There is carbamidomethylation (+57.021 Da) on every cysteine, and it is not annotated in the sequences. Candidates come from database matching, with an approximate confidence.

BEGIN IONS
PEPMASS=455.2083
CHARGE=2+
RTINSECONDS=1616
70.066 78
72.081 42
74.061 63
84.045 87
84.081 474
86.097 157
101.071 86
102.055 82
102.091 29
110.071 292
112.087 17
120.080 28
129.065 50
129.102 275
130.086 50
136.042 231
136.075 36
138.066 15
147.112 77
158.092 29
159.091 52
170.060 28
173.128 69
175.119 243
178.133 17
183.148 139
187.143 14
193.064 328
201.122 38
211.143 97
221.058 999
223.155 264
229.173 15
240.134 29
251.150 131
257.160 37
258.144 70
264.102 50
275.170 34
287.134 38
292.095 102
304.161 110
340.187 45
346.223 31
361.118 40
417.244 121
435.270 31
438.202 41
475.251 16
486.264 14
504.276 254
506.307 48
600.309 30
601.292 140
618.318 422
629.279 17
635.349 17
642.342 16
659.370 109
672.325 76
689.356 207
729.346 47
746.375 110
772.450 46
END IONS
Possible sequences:
  M[Dioxidation]GANSLER (fairly high)
Modifications: dioxidation on M1
Elemental formula: C34H60N12O15S
Calculated mass: 908.4022 Da
Precursor mass error: -0.1 ppm
Explained intensity: 59%
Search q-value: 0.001
From protein: Heterogeneous nuclear ribonucleoprotein M (Hnrnpm, Q9D0E1)
Order not fixed by the main ion series: none
Ion assignments: 84.045 (imm E-H2O), 86.097 (imm L/I), 101.071 (internal-GA-CO), 102.055 (imm E), 112.087 (imm R-NH3), 129.065 (internal-GA), 136.042 (a1), 158.092 (y1-NH3), 173.128 (internal-SL-CO), 175.119 (y1), 193.064 (a2), 201.122 (internal-SL), 221.058 (b2), 264.102 (a3), 287.134 (y2-NH3), 292.095 (b3), 304.161 (y2), 417.244 (y3), 486.264 (y4-H2O), 504.276 (y4), 600.309 (y5-H2O), 601.292 (y5-NH3), 618.318 (y5), 672.325 (y6-NH3), 689.356 (y6), 729.346 (y7-NH3), 746.375 (y7)

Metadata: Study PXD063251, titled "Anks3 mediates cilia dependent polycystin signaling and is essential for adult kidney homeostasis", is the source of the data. organism=Mus musculus. The sample: strain: Pkd1 flox/flox; Pax8rtTA; TetOCre; material: primary kidney cell culture; extract: anti-Anks3 immunoprecipitate, 75 kDa gel band. Digest: trypsin. Analysis was carried out on Q Exactive Plus.